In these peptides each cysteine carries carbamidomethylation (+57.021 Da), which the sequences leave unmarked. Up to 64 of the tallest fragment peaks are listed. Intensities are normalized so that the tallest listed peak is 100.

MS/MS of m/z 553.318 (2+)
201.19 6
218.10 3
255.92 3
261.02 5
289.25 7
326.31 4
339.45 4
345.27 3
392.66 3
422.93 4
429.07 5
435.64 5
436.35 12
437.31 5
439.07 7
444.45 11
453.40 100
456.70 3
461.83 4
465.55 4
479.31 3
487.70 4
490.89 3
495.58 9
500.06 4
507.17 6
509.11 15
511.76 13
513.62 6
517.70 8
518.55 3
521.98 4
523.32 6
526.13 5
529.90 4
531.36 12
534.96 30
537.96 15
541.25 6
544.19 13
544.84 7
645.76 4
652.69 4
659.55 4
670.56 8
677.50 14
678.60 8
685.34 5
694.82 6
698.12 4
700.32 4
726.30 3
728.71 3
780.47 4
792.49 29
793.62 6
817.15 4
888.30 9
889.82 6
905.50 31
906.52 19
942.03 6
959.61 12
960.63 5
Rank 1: AEIDKLFAAK
Confidence: very strong, 99%
Mods: none
Molecular formula: C51H84N12O15
Theoretical neutral mass: 1104.6179 Da
Bonds covered: 6 of 9
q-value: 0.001
From protein: Trans-sialidase, putative (30J2.90, Q585U3)
Order taken from the database: A1-E2, K5-L6
Matched peaks: 289.25 [y3], 436.35 [y4], 677.50 [y6], 792.49 [y7], 905.50 [y8], 453.40 [y8 2+], 670.56 [b6], 959.61 [b9], 531.36 [y5-H2O], 444.45 [y8-H2O 2+], 544.19 [precursor-H2O 2+], 437.31 [y4 M+1], 678.60 [y6 M+1], 793.62 [y7 M+1], 906.52 [y8 M+1], 960.63 [b9 M+1]

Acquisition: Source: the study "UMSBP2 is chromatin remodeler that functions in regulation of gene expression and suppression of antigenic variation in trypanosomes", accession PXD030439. Organism of origin: Trypanosoma brucei. The protease here was trypsin. Acquisition details: instrument LTQ Orbitrap, fragmentation CID. The fragment scans are low resolution (about ±0.5 m/z).